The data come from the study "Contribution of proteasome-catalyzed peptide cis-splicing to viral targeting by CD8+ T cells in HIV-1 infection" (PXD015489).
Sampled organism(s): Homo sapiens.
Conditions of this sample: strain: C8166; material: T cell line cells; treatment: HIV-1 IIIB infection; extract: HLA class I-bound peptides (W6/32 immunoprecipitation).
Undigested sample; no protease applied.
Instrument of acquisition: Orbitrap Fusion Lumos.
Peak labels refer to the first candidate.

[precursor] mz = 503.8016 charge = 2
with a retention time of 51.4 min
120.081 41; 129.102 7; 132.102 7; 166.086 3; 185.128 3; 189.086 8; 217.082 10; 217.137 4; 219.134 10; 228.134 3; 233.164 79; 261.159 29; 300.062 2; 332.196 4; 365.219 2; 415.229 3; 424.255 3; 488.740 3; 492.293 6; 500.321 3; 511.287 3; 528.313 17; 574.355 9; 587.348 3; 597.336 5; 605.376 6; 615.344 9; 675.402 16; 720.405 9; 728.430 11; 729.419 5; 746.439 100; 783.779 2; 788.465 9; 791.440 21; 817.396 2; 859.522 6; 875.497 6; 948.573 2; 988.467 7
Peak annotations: 132.102 (y1+ +L), 219.134 (y2+ +S), 574.355 (y5+ +KNL), 675.402 (y6+ +T), 746.439 (y7+ +A), 859.522 (y8+ +L), 261.159 (b2+ +FL), 332.196 (b3+ +A), 788.465 (b7+), 875.497 (b8+ +S), 728.430 (y7-H2O+), 729.419 (y7-NH3+), 415.229 (b4-H2O+), 233.164 (a2+), 185.128 (int. LA), 228.134 (int. NL), 120.081 (immonium F)
Interpretation: FLATKNLSL
Confidence: almost certain
Modifications: none
Formula: C47H79N11O13
Calculated monoisotopic mass: 1005.5859 Da
Error: +2.7 ppm
Bonds covered: 6 of 8
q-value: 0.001
Protein: Phosphopentomutase (PGM2, Q96G03)
Taxon: Homo sapiens
Precursor neutral mass: 1005.589 Da
Order not fixed by the main ion series: K5-L7